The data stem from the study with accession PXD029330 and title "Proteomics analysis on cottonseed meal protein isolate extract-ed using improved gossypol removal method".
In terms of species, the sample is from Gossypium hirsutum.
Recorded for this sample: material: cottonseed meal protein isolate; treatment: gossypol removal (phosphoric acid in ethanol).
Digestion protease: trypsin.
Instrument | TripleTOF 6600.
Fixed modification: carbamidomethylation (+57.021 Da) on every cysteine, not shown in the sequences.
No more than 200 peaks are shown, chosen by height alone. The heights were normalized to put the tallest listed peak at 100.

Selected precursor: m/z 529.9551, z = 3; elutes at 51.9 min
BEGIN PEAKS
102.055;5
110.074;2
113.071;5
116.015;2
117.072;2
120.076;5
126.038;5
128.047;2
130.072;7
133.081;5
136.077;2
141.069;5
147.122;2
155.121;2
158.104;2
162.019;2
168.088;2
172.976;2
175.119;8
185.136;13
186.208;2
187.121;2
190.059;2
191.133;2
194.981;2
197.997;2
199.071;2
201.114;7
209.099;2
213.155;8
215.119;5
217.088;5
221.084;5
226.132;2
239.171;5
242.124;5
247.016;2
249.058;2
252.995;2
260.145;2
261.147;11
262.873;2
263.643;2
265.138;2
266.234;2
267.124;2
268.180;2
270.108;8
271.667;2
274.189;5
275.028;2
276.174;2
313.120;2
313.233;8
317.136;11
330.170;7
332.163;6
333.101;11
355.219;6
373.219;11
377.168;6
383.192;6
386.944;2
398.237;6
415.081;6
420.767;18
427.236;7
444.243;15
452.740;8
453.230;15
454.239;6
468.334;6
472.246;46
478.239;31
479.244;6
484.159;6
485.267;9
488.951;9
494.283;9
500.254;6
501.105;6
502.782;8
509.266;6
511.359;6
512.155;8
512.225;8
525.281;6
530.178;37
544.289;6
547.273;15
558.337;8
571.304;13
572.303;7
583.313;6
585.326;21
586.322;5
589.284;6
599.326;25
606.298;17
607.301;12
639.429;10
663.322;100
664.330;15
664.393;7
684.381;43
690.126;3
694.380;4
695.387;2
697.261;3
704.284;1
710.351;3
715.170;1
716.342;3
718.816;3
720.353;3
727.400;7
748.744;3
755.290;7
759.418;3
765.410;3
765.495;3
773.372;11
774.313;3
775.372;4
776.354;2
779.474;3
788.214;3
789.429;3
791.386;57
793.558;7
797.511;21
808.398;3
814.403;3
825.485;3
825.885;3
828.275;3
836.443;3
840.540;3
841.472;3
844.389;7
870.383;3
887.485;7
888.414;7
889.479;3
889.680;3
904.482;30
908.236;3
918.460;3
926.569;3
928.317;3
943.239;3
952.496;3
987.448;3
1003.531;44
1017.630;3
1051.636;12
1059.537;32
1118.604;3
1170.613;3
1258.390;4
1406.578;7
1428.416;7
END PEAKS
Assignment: ASEIAIVLQGQGM[+15.9949]VR
Reliability: 99%
Other contenders: none
Mass error: -1.0 ppm
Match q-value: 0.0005
Neutral mass: 1586.843 Da
Residues the ladder does not order: A1-A5, G12-M13
Annotation: y1 at 175.119 | y2 at 274.189 | y4 at 478.239 | y5 at 606.298 | y6 at 663.322 | y6^2 at 332.163 | y7 at 791.386 | y8 at 904.482 | y8^2 at 452.740 | y9 at 1003.531 | b5 at 472.246 | b6 at 585.326 | b7 at 684.381 | y5-NH3 at 589.284 | y6-CH4SO at 599.326 | y11-NH3 at 1170.613 | b3-H2O at 270.108 | b4-H2O at 383.192 | b8-H2O at 779.474 | a5 at 444.243 | int(VLQG) at 398.237 | imm E at 102.055 | y4+i at 479.244 | y5+i at 607.301 | y6+i at 664.330